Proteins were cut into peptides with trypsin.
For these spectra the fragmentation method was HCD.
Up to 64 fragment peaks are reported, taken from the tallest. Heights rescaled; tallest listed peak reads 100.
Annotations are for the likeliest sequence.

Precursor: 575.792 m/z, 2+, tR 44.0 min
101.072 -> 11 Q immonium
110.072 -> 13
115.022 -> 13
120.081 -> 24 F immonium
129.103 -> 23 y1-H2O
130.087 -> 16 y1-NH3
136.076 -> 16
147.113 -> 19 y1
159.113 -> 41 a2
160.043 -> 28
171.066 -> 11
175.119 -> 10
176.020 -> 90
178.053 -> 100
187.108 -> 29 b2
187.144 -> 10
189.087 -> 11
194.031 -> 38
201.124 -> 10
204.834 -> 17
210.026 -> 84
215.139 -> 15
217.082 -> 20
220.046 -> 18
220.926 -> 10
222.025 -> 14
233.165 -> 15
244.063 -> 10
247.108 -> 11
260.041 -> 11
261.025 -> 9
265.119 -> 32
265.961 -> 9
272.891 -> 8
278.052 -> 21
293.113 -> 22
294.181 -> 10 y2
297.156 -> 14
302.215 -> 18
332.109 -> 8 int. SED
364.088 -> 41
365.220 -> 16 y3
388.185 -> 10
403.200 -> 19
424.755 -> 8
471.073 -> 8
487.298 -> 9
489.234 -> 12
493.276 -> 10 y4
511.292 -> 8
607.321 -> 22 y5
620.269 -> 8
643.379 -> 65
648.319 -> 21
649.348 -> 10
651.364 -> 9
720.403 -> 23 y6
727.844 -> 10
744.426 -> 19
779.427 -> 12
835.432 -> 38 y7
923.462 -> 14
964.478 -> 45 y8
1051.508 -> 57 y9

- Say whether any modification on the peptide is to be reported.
  No reportable modification.

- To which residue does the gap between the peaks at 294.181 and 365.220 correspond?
  The two peaks differ by 71.039; this matches alanine (A), residue mass 71.037.

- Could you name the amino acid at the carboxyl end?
  Lysine, K.

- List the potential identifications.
  VSEDLNQAFK 99%

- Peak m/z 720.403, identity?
  It is y6 at m/z 720.403: the last 6 residues (LNQAFK), charge 1+.

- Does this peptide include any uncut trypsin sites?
  Zero.